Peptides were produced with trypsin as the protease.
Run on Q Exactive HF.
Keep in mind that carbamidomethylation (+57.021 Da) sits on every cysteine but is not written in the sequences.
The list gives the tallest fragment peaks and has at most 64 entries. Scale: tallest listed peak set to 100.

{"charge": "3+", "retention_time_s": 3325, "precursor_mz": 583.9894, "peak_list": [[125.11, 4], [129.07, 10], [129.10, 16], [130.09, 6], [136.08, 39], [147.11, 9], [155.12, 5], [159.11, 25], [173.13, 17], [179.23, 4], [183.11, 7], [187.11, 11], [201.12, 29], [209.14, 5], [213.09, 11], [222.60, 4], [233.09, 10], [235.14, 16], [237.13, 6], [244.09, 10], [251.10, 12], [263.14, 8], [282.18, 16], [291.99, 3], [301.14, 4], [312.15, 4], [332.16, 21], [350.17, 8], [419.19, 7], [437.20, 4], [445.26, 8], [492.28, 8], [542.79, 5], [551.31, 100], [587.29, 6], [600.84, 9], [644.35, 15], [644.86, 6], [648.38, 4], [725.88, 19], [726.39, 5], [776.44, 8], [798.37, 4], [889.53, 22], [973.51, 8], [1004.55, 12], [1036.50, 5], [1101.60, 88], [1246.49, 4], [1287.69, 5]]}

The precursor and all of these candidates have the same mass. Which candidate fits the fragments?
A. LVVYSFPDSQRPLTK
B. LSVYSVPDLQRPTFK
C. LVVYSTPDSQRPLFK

LSVYSVPDLQRPTFK, option B.

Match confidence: confident, 99%
Fragment ions:
  129.10 y(1)-H2O
  130.09 y(1)-NH3
  136.08 Imm-Y
  147.11 y(1)
  159.11 int. SV-CO
  173.13 a(2)
  183.11 b(2)-H2O
  187.11 int. SV
  201.12 b(2)
  213.09 int. PD
  233.09 int. YS-H2O
  235.14 int. VY-CO
  251.10 int. YS
  263.14 int. VY
  282.18 b(3)-H2O
  332.16 int. SVY-H2O
  350.17 int. SVY
  437.20 int. SVYS
  445.26 y(7)^2
  492.28 y(4)
  542.79 y(9)-NH3^2
  551.31 y(9)^2
  600.84 y(10)^2
  644.35 y(11)^2
  648.38 y(5)
  725.88 y(12)^2
  776.44 y(6)
  889.53 y(7)
  1004.55 y(8)
  1101.60 y(9)
  1287.69 y(11)